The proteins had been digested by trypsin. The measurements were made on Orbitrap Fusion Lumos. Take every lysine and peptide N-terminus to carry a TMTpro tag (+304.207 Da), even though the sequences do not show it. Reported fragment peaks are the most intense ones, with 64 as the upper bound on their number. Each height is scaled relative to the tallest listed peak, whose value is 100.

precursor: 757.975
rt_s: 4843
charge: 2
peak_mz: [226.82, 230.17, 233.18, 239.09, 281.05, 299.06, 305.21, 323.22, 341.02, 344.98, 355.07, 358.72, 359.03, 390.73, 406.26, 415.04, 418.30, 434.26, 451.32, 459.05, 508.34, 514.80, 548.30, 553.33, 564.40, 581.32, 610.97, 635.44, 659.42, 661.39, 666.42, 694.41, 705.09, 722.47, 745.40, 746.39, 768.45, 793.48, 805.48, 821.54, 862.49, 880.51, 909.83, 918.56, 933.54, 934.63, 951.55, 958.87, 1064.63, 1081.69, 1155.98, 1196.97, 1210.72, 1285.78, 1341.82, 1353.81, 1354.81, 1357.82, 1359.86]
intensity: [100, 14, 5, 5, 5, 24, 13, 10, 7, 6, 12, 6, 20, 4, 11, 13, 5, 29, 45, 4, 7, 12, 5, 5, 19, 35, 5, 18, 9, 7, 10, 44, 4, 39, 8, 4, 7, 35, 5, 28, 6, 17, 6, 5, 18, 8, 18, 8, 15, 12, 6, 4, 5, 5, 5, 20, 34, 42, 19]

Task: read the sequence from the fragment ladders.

At charge 2+, a precursor m/z of 757.975 gives a neutral mass of 1513.935 Da.

y ladder, starting at 19.018 for water plus a proton, read from the C-terminus:
y1 451.32: +432.30 = K(+304.21)
y2 564.40: +113.08 = L/I
y3 635.44: +71.04 = A
y4 722.47: +87.03 = S
y5 821.54: +99.07 = V
y6 934.63: +113.09 = L/I
y7 1081.69: +147.06 = F
Subtract the last y ion from the whole peptide (MH+): 433.25 = E with the terminal +304.21

b series, read from the N-terminus, starting from a proton (1.007):
b1 434.26: +433.25 = E with the terminal +304.21
b2 581.32: +147.06 = F
b3 694.41: +113.09 = L/I
b4 793.48: +99.07 = V
b5 880.51: +87.03 = S
b6 951.55: +71.04 = A
b7 1064.63: +113.08 = L/I
How far from the last b ion to MH+ minus water? 432.30 = K(+304.21)

Peptide match EFIVSALK; calc. mass 1513.937 Da. Telling L from I takes more than these masses.

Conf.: confident, 99%
Peak labels: y1 = 451.32 | b3 = 694.41 | y4 = 722.47 | b4 = 793.48 | b2 = 581.32 | b1 = 434.26 | y5 = 821.54 | y2 = 564.40 | y3 = 635.44 | b6-H2O = 933.54 | b6 = 951.55 | b5 = 880.51 | b7 = 1064.63 | cleaved tag = 305.21 | y7 = 1081.69 | a1 = 406.26 | a3 = 666.42 | y6 = 934.63 | b5-H2O = 862.49 | a2 = 553.33